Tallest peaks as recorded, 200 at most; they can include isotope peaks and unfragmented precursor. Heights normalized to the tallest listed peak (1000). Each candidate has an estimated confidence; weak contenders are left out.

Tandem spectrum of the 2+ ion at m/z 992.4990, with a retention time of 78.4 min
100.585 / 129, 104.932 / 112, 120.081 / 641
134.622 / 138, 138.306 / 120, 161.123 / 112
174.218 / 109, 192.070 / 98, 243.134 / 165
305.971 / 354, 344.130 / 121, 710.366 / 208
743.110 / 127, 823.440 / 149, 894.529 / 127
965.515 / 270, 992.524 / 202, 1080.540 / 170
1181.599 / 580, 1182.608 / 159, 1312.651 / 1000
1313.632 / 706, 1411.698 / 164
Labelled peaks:
ion	m/z
y6	710.366
y7	823.440
y9	965.515
y10	1080.540
y11	1181.599
y12	1312.651
y13	1411.698
int. IE	243.134
Imm-F	120.081
y11 isotope	1182.608
First choice: AGIETTVMTDAAIFAVMSR
Probability: 90%
Mods: none
Monoisotopic mass: 1982.9805 Da
Precursor error: +1.5 ppm
Cleavages seen: 7 of 18
Protein: Translation initiation factor eIF2B subunit beta (EIF2B2, P49770)
Measured neutral mass: 1982.983 Da
Order not fixed by the main ion series: A1-T6, F14-R19

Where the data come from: Species of origin: Homo sapiens. The sample: run type: fraction series; material: kidney cortex biopsy, pooled; fraction: gel slice 16. The enzyme used for digestion was trypsin. Acquisition instrument: Q Exactive HF.